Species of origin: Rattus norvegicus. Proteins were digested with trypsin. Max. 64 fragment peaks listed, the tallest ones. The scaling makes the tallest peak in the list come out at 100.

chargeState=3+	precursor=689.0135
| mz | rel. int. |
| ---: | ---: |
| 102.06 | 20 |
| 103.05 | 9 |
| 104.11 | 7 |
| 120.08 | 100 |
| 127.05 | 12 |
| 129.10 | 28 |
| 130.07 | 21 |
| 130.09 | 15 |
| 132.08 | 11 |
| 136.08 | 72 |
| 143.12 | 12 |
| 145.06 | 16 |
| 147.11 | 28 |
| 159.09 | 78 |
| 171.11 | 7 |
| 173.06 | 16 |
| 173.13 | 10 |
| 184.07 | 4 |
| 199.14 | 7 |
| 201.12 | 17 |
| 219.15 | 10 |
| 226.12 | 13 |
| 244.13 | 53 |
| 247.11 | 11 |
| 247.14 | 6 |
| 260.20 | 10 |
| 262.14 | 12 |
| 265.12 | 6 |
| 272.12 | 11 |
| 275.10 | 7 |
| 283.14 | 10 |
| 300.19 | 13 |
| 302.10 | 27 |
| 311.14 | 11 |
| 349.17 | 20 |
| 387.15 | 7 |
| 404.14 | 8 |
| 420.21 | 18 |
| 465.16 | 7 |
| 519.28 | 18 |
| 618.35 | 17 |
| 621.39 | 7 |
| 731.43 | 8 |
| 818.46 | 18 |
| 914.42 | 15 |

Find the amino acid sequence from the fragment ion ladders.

Precursor m/z 689.0135, charge 3+, neutral mass 2064.019 Da.

From a start of water plus a proton (19.018), the y ions read from the C-terminal end:
y1 147.11: +128.09 = K
y2 262.14: +115.03 = D
y3 349.17: +87.03 = S
y4 420.21: +71.04 = A
y5 519.28: +99.07 = V
y6 618.35: +99.07 = V
y7 731.43: +113.08 = L/I
y8 818.46: +87.03 = S
Last y ion to whole peptide (MH+): 1246.57 = a gap of unknown composition

b fragments, read from the N-terminus, starting with one proton (1.007):
b1 173.06: +172.05 = D with the terminal +57.02
b2 272.12: +99.06 = V
b3 387.15: +115.03 = D
b(n) 914.42: +527.27 = a gap of unknown composition

b 914.42 plus y 818.46 differs from the neutral mass plus two protons by 333.15 = tentatively F + W, order unknown

What the steps support is [Carbamidomethyl]-DVD[gap 527.27][gap 333.15]SLVVASDK; they leave the rest open. Any L could be I.

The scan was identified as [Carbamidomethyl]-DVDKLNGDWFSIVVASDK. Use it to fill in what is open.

527.27: KLNGD, 527.270 by calculation
333.15: WF, 333.148 by calculation
The peptide's calculated mass is 2064.016 Da.

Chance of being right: 90%
Assigned peaks: y1+ 147.11, y2+ 262.14, y3+ 349.17, y4+ 420.21, y5+ 519.28, y6+ 618.35, y7+ 731.43, y8+ 818.46, b1+ 173.06, b2+ 272.12, b3+ 387.15, b8+ 914.42, y1-H2O+ 129.10, y1-NH3+ 130.09, a1+ 145.06, a2+ 244.13, internal VA-CO 143.12, internal VA 171.11, internal SI-CO 173.13, internal VV 199.14, internal SI 201.12, internal SIV 300.19, imm. F 120.08, imm. W 159.09